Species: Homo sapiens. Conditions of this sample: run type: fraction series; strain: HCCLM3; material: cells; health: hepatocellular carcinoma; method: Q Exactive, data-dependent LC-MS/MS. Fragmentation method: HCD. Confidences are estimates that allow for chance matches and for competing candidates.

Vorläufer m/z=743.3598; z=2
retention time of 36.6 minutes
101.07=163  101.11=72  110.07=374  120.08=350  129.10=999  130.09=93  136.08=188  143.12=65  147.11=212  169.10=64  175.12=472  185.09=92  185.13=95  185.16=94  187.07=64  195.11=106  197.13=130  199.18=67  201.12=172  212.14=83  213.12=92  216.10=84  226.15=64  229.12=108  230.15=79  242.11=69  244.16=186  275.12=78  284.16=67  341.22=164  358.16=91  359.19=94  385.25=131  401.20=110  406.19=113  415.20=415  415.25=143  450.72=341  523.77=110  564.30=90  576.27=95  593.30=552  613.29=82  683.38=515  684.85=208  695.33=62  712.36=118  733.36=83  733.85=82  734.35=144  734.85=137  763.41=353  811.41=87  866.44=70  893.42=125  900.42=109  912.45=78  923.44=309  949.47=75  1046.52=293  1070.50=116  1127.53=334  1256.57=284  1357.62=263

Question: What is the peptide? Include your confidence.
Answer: KTEGFC[+57.0215]GLPSFSR [99%]

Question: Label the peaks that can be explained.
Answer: [(101.11, "a1"), (120.08, "immonium F"), (175.12, "y1"), (212.14, "b2-H2O"), (213.12, "b2-NH3"), (230.15, "b2"), (359.19, "b3"), (576.27, "y5-NH3"), (593.30, "y5"), (734.35, "precursor-H2O++"), (734.85, "precursor-NH3++"), (763.41, "y7"), (893.42, "b8"), (923.44, "y8"), (1127.53, "y10"), (1256.57, "y11"), (1357.62, "y12")]

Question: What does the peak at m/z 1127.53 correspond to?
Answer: The signal at m/z 1127.53 is annotated y10: the last 10 residues (GFCGLPSFSR), charge 1+.

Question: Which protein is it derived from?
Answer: Alpha-ketoglutarate-dependent dioxygenase alkB homolog 4 (ALKBH4, Q9NXW9), residues 121 to 133.

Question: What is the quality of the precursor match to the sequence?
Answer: By calculation the m/z is 743.3614, which means an error of -2.1 ppm.